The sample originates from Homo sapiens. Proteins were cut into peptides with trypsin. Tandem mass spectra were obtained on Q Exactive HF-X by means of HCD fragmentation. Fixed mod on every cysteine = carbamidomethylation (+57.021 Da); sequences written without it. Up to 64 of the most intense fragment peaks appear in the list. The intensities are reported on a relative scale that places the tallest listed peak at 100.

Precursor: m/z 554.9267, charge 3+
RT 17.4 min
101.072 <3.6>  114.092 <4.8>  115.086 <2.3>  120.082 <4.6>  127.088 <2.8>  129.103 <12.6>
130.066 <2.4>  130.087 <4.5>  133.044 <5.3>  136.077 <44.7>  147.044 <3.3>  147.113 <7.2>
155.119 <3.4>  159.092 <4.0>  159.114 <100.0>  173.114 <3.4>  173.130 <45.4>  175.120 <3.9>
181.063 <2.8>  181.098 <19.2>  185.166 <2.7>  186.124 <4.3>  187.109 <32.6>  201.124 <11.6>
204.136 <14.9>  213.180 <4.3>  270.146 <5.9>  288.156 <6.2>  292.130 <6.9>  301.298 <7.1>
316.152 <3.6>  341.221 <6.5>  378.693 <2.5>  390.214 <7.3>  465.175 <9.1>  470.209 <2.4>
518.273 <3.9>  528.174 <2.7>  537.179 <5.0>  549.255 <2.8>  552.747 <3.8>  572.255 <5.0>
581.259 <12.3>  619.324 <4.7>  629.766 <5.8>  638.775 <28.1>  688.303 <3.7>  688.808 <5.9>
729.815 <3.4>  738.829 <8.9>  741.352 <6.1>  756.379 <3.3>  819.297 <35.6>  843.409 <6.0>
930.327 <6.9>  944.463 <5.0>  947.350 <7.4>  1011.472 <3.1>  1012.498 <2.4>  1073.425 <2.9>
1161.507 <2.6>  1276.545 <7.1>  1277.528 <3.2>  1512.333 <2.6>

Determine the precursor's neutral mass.
The calculation (m/z − 1.00728) × 3 returns 1661.758 Da.

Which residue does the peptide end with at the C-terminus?
Lysine (K).

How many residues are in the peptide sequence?
16 residues in total.

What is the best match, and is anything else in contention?
1. SVTVDGCTSHTGAWGK	very strong, 99%

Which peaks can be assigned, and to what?
m/z 147.113: y1
m/z 204.136: y2
m/z 390.214: y3
m/z 518.273: y5
m/z 619.324: y6
m/z 756.379: y7
m/z 378.693: y7 2+
m/z 843.409: y8
m/z 944.463: y9
m/z 552.747: y10 2+
m/z 1161.507: y11
m/z 581.259: y11 2+
m/z 1276.545: y12
m/z 638.775: y12 2+
m/z 688.303: y13 2+
m/z 738.829: y14 2+
m/z 187.109: b2
m/z 288.156: b3
m/z 129.103: y1-H2O
m/z 130.087: y1-NH3
m/z 186.124: y2-H2O
m/z 572.255: y11-H2O 2+
m/z 629.766: y12-H2O 2+
m/z 729.815: y14-H2O 2+
m/z 270.146: b3-H2O
m/z 159.114: a2
m/z 549.255: p-NH3 3+
m/z 173.130: int VT-CO
m/z 201.124: int VT
m/z 316.152: int TVD
m/z 133.044: Imm-C(cam)
m/z 159.092: Imm-W
m/z 688.808: y13 2+ iso1

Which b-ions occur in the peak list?
b2 and b3.